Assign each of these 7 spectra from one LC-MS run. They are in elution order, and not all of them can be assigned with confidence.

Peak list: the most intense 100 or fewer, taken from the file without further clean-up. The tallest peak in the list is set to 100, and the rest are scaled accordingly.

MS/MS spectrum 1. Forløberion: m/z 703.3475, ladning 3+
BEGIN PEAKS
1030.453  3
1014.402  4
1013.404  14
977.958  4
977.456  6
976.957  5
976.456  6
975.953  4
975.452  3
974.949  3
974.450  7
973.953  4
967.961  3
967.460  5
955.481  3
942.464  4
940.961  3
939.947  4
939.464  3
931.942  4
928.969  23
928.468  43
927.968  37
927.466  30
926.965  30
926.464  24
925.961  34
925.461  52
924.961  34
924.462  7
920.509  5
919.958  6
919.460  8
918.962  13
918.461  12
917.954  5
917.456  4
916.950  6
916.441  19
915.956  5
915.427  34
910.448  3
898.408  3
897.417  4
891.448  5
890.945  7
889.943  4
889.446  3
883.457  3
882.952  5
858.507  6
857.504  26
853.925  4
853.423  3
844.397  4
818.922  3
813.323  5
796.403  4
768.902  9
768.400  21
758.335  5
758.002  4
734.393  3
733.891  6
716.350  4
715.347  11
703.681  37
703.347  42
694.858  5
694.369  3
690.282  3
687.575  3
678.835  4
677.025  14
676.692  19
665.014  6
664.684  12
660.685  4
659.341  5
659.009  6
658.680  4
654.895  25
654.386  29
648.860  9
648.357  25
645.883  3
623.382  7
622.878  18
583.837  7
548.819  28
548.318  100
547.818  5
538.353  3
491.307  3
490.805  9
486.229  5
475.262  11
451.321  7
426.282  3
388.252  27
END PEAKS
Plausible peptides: {"[+304.2071]-NK[+304.2071]EDAEGNS[+79.9663]TQAR": 0.99}
Formula: C70[13C]14H141N22[15N]4O34P
Error: +0.7 ppm
Cleavages seen: 9 of 12
Source protein: Protein PFC0760c (PFC0760c, O77384)
Species: Plasmodium falciparum
Measured neutral mass: 2107.021 Da
Residues the ladder does not order: N1-K2, G7-N8, T10-Q11
Ions assigned:
426.28 b2++
475.26 y4
490.81 b3++
491.31 b3++ iso1
548.32 b4++
548.82 b4++ iso1
583.84 b5++
648.36 b6++
648.86 b6++ iso1
703.35 precursor+++
703.68 precursor+++ iso1
715.35 y7-H3PO4
716.35 y7-H3PO4 iso1
733.89 b8++
734.39 b8++ iso1
768.40 b9-H3PO4++
768.90 b9-H3PO4++ iso1
796.40 y12-H3PO4++
813.32 y7
818.92 b10-H3PO4++
844.40 y8-H3PO4
882.95 b11-H3PO4++
883.46 b11-H3PO4++ iso1
915.43 y9-H3PO4
931.94 b11++
967.46 b12++
967.96 b12++ iso1
1013.40 y9
1014.40 y9 iso1
1030.45 y10-H3PO4

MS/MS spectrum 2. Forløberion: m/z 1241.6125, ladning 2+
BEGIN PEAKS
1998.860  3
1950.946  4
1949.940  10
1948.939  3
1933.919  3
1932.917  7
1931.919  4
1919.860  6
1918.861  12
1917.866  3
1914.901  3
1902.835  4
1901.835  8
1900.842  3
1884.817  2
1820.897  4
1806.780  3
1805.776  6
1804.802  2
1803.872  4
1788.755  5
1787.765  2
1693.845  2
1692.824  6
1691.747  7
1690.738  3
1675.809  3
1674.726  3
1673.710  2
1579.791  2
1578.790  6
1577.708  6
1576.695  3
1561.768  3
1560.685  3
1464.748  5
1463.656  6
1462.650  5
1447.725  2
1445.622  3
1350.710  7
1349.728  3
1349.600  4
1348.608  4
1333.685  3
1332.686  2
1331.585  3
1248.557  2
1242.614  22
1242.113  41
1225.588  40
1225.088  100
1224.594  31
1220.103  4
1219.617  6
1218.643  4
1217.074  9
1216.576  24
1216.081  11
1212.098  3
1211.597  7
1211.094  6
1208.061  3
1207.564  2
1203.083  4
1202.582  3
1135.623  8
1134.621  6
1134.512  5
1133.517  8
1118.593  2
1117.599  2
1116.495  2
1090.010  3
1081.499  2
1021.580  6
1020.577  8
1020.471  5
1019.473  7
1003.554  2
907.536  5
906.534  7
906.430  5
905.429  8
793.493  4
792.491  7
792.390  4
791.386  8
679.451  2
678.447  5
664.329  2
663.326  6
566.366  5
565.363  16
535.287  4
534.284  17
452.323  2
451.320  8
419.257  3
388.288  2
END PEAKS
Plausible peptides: {"[+304.2071]-NDEQNNNNTNNNNINK[+304.2071]": 0.99}
Formula: C86[13C]14H162N30[15N]4O39
Error: +0.6 ppm
Cleavages seen: 14 of 15
Source protein: Uncharacterized protein (PF3D7_1358200, C0H5I8)
Species: Plasmodium falciparum
Measured neutral mass: 2481.210 Da
Residues the ladder does not order: N8-T9
Ions assigned:
419.26 b1
451.32 y1
452.32 y1 iso1
534.28 b2
535.29 b2 iso1
565.36 y2
566.37 y2 iso1
663.33 b3
664.33 b3 iso1
678.45 y3
679.45 y3 iso1
791.39 b4
792.39 b4 iso1
792.49 y4
793.49 y4 iso1
905.43 b5
906.43 b5 iso1
906.53 y5
907.54 y5 iso1
1003.55 y6-NH3
1019.47 b6
1020.47 b6 iso1
1020.58 y6
1021.58 y6 iso1
1116.50 b7-NH3
1117.60 y7-NH3
1118.59 y7-NH3 iso1
1133.52 b7
1134.51 b7 iso1
1134.62 y7
1135.62 y7 iso1
1218.64 y8-NH3
1331.59 b9-NH3
1332.69 y9-NH3
1348.61 b9
1349.60 b9 iso1
1445.62 b10-NH3
1462.65 b10
1463.66 b10 iso1
1576.70 b11
1673.71 b12-NH3
1674.73 b12-NH3 iso1
1690.74 b12
1787.77 b13-NH3
1900.84 b14-NH3
1917.87 b14
1931.92 y14-NH3
1932.92 y14-NH3 iso1
1933.92 y14-NH3 iso2
1948.94 y14

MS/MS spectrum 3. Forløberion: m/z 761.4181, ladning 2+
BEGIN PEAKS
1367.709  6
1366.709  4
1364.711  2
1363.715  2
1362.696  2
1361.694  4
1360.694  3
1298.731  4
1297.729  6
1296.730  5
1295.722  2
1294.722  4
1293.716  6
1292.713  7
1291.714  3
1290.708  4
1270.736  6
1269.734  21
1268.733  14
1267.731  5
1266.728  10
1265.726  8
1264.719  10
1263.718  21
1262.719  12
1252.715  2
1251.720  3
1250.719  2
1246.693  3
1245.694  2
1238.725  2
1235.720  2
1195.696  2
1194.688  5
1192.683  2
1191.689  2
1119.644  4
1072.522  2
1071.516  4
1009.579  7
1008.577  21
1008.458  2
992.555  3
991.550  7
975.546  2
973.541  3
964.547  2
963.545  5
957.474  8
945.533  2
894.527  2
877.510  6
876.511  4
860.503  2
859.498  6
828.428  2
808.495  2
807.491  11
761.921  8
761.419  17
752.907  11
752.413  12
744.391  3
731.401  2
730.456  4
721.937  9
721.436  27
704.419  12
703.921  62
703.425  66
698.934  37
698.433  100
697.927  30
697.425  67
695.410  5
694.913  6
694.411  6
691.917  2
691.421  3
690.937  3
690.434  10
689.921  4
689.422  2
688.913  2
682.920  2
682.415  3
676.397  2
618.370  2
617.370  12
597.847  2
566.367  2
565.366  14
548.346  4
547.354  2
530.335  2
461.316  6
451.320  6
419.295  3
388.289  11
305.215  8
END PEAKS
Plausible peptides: {"[+304.2071]-RS[+79.9663]SLENK[+304.2071]": 0.50, "[+304.2071]-RSS[+79.9663]LENK[+304.2071]": 0.45}
Source protein: NE-rich protein (PF3D7_0723800, Q8IBL5)
Species: Plasmodium falciparum
Measured neutral mass: 1520.822 Da
Ions assigned (best match):
305.22 whole tag
451.32 y1
461.32 b1
530.34 b2-H3PO4
547.35 y2-H2O
565.37 y2
566.37 y2 iso1
617.37 b3-H3PO4
618.37 b3-H3PO4 iso1
676.40 y3-H2O
694.41 y3
695.41 y3 iso1
730.46 b4-H3PO4
752.41 precursor-H2O++
761.42 precursor++
761.92 precursor++ iso1
807.49 y4
808.50 y4 iso1
828.43 b4
859.50 b5-H3PO4
860.50 b5-H3PO4 iso1
876.51 y5-H2O
894.53 y5
957.47 b5
963.55 y6-H3PO4
964.55 y6-H3PO4 iso1
973.54 b6-H3PO4
1071.52 b6
1072.52 b6 iso1

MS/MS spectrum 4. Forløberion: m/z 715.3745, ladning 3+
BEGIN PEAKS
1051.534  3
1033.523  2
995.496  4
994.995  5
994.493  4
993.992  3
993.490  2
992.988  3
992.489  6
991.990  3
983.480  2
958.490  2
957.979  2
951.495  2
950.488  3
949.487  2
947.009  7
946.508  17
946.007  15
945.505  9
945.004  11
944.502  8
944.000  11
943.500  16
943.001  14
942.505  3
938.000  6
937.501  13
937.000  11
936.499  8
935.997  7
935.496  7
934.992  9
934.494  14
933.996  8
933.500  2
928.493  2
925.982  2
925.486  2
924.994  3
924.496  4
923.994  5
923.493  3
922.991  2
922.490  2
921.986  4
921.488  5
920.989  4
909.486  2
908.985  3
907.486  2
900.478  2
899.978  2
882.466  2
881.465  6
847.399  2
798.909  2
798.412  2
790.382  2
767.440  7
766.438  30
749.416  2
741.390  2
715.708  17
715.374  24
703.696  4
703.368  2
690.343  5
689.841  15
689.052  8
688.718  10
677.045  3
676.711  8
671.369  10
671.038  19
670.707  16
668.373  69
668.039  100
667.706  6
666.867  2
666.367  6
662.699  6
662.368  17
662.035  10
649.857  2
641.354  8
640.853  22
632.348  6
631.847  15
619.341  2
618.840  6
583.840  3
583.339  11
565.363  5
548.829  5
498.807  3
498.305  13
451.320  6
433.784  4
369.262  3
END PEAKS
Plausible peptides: {"[+304.2071]-K[+304.2071]EETS[+79.9663]DSNNK[+304.2071]": 0.95}
Formula: C68[13C]21H150N17[15N]6O34P
Error: +1.7 ppm
Cleavages seen: 8 of 9
Source protein: Zinc finger protein, putative (PF3D7_0308100, O77322)
Species: Plasmodium falciparum
Measured neutral mass: 2143.102 Da
Residues the ladder does not order: S7-N8
Ions assigned:
369.26 b1++
433.78 b2++
451.32 y1
498.31 b3++
498.81 b3++ iso1
548.83 b4++
565.36 y2
583.34 b5-H3PO4++
583.84 b5-H3PO4++ iso1
640.85 b6-H3PO4++
641.35 b6-H3PO4++ iso1
689.84 b6++
690.34 b6++ iso1
715.37 precursor+++
715.71 precursor+++ iso1
741.39 b8-H3PO4++
749.42 y4-NH3
766.44 y4
767.44 y4 iso1
790.38 b8++
798.41 b9-H3PO4++
798.91 b9-H3PO4++ iso1
847.40 b9++
881.47 y5
882.47 y5 iso1
950.49 y6-H3PO4
951.50 y6-H3PO4 iso1
1051.53 y7-H3PO4

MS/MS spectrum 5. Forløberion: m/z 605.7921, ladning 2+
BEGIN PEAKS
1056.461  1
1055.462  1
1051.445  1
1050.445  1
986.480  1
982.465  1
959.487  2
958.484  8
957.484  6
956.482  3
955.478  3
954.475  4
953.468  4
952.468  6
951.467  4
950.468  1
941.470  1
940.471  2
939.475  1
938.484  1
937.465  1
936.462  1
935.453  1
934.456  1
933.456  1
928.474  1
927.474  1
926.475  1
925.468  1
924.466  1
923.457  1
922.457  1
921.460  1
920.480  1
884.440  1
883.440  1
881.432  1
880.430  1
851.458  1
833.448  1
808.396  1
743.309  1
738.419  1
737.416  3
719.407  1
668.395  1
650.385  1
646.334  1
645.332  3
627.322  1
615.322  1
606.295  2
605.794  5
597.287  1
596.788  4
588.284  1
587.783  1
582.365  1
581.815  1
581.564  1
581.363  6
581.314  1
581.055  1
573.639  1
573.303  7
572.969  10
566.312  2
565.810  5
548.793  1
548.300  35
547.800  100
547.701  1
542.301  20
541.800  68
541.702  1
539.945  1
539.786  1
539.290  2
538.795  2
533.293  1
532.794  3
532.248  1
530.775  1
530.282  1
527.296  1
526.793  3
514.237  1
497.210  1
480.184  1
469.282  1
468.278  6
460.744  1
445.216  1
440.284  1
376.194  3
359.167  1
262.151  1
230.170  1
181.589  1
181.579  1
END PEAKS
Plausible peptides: {"[+304.2071]-YLSS[+79.9663]NSR": 0.85, "none of these": 0.15}
Formula: C42[13C]7H81N12[15N]2O19P
Error: -1.6 ppm
Cleavages seen: 5 of 6
Source protein: Protein CINCH (PF3D7_0407800, Q9U0K8)
Species: Plasmodium falciparum
Measured neutral mass: 1209.570 Da
Residues the ladder does not order: S6-R7
Ions assigned:
262.15 y2
359.17 y3-NH3
376.19 y3
440.28 a1
445.22 y4-H3PO4
468.28 b1
469.28 b1 iso1
532.25 y5-H3PO4
581.36 b2
582.37 b2 iso1
596.79 precursor-H2O++
597.29 precursor-H2O++ iso1
605.79 precursor++
606.30 precursor++ iso1
645.33 y6-H3PO4
646.33 y6-H3PO4 iso1
650.39 b3-H2O
668.40 b3
737.42 b4-H3PO4
738.42 b4-H3PO4 iso1
743.31 y6
851.46 b5-H3PO4
938.48 b6-H3PO4

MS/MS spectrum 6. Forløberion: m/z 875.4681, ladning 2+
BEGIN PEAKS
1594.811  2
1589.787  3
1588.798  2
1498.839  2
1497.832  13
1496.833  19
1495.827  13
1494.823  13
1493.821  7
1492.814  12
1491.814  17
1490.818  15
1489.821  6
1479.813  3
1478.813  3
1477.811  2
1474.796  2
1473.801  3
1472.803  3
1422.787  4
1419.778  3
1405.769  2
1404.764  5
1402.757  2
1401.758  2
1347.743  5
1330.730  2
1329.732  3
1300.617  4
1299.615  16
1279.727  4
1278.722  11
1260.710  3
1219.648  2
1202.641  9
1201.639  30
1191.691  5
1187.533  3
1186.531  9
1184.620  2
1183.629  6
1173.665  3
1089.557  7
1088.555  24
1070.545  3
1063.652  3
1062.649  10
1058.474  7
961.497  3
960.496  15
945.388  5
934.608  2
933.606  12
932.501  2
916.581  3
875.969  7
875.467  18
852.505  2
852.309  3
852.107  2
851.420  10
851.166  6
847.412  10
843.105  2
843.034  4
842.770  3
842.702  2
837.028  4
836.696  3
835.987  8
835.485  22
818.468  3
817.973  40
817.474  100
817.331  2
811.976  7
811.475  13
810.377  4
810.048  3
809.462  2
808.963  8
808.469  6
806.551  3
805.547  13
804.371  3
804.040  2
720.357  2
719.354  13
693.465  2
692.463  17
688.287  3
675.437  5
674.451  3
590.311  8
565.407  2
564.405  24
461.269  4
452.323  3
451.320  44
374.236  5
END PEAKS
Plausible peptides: {"[+304.2071]-S[+79.9663]SEEQLQIK[+304.2071]": 0.55, "[+304.2071]-SS[+79.9663]EEQLQIK[+304.2071]": 0.45}
Source protein: Uncharacterized protein (PF3D7_1228400, Q8I5D4)
Species: Plasmodium falciparum
Measured neutral mass: 1748.922 Da
Ions assigned (best match):
451.32 y1
452.32 y1 iso1
461.27 b2-H3PO4
564.41 y2
565.41 y2 iso1
590.31 b3-H3PO4
674.45 y3-H2O
675.44 y3-NH3
688.29 b3
692.46 y3
693.47 y3 iso1
719.35 b4-H3PO4
720.36 b4-H3PO4 iso1
805.55 y4
806.55 y4 iso1
817.33 b4
847.41 b5-H3PO4
875.47 precursor++
875.97 precursor++ iso1
916.58 y5-NH3
933.61 y5
934.61 y5 iso1
945.39 b5
960.50 b6-H3PO4
961.50 b6-H3PO4 iso1
1058.47 b6
1062.65 y6
1063.65 y6 iso1
1088.56 b7-H3PO4
1089.56 b7-H3PO4 iso1
1186.53 b7
1187.53 b7 iso1
1191.69 y7
1201.64 b8-H3PO4
1202.64 b8-H3PO4 iso1
1260.71 y8-H2O
1278.72 y8
1279.73 y8 iso1
1299.62 b8
1300.62 b8 iso1

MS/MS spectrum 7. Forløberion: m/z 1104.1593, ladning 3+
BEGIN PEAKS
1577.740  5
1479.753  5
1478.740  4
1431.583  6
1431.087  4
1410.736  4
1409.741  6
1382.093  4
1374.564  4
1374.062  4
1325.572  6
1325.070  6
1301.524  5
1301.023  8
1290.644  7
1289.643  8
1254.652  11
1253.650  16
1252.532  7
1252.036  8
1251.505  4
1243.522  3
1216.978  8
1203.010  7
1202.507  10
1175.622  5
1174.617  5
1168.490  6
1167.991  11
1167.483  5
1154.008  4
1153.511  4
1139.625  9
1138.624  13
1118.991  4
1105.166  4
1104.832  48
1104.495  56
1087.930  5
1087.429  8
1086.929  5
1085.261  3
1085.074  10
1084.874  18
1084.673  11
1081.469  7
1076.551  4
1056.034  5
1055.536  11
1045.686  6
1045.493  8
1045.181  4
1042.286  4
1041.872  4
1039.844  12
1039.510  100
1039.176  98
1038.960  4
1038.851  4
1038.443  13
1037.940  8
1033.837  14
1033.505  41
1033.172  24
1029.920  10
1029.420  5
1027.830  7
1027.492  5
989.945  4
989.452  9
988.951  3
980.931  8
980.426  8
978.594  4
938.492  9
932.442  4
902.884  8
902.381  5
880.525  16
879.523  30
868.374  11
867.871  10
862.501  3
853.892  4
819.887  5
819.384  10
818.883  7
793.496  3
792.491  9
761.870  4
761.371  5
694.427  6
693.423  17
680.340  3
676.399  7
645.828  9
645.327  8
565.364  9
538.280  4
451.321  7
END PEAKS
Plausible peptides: {"[+304.2071]-LYNNEHVDS[+79.9663]YDS[+79.9663]GVDC[+57.0215]VSVQNK[+304.2071]": 0.99}
Formula: C122[13C]14H212N32[15N]4O53P2S
Error: +0.4 ppm
Cleavages seen: 14 of 21
Source protein: Polyadenylate-binding protein-interacting protein 1, putative (PF3D7_1107300, Q8IIS9)
Species: Plasmodium falciparum
Measured neutral mass: 3309.456 Da
Residues the ladder does not order: L1-E5, S9-D11, G13-V14
Ions assigned:
451.32 y1
538.28 b6++
565.36 y2
645.33 b8++
645.83 b8++ iso1
676.40 y3-NH3
693.42 y3
694.43 y3 iso1
761.37 b10-H3PO4++
761.87 b10-H3PO4++ iso1
792.49 y4
793.50 y4 iso1
818.88 b11-H3PO4++
819.38 b11-H3PO4++ iso1
819.89 b11-H3PO4++ iso2
862.50 y5-NH3
867.87 b11++
868.37 b11++ iso1
879.52 y5
880.53 y5 iso1
902.38 b12-H3PO4++
902.88 b12-H3PO4++ iso1
938.49 b5
978.59 y6
980.43 b14-H3PO4++
980.93 b14-H3PO4++ iso1
1029.42 b14++
1029.92 b14++ iso1
1037.94 b15-H3PO4++
1038.44 b15-H3PO4++ iso1
1086.93 b15++
1087.43 b15++ iso1
1087.93 b15++ iso2
1138.62 y7
1139.63 y7 iso1
1167.48 b17-H3PO4++
1167.99 b17-H3PO4++ iso1
1168.49 b17-H3PO4++ iso2
1174.62 b7
1175.62 b7 iso1
1253.65 y8
1254.65 y8 iso1
1289.64 b8
1290.64 b8 iso1
1301.02 b19-NH3++
1301.52 b19-NH3++ iso1
1409.74 y10
1410.74 y10 iso1

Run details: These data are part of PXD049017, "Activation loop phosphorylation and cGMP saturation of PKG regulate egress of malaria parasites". The sample under study is from Plasmodium falciparum 3D7. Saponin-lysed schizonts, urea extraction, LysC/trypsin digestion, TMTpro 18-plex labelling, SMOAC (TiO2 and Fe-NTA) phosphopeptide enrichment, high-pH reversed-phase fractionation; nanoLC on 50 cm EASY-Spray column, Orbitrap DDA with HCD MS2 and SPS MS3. Experimental condition: strain: 3D7; material: schizonts; treatment: compound 2 for 2 h then washout for 15 min; extract: phosphopeptides (SMOAC TiO2 and Fe-NTA), high pH reversed-phase fraction; tmt mix: PKG-GFP control, pkg T695A and pkg T695E lines (rapamycin treated), 3 biological x 2 technical replicates; fraction: 4. enzyme=trypsin. Fragmentation was carried out by CID, with Orbitrap Eclipse as the instrument.